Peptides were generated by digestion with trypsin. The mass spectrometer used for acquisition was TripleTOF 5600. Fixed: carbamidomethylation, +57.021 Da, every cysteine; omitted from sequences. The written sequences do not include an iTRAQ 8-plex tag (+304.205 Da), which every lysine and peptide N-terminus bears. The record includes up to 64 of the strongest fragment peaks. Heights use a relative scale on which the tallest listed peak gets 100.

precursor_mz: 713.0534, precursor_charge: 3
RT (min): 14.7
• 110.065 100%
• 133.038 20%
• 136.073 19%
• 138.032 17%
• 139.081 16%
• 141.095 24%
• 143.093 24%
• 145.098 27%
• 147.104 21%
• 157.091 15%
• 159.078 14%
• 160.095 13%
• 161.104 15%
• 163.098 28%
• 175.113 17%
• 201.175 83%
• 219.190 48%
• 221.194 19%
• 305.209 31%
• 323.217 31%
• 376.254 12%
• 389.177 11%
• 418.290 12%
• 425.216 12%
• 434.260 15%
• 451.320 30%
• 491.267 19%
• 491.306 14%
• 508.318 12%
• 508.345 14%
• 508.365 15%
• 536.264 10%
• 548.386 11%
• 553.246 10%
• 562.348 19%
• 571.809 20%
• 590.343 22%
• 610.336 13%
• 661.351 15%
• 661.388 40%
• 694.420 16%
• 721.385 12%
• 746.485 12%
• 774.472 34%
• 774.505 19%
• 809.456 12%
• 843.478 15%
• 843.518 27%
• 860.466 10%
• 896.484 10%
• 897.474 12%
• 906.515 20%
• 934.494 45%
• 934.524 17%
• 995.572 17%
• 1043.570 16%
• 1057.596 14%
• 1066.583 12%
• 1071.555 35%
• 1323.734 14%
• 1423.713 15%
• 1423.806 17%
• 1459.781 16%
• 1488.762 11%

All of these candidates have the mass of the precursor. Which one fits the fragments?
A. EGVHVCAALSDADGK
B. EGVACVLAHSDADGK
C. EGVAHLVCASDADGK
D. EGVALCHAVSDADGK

D, sequence EGVALCHAVSDADGK.

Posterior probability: 0.99
Peak assignments: 434.26: b1, 451.32: y1, 491.27: b2, 491.31: y2-NH3, 508.35: y2, 562.35: a3, 571.81: b8^2, 590.34: b3, 661.39: b4, 694.42: y4, 774.47: b5, 896.48: y6, 906.52: a6, 934.49: b6, 1043.57: a7, 1066.58: y8, 1071.56: b7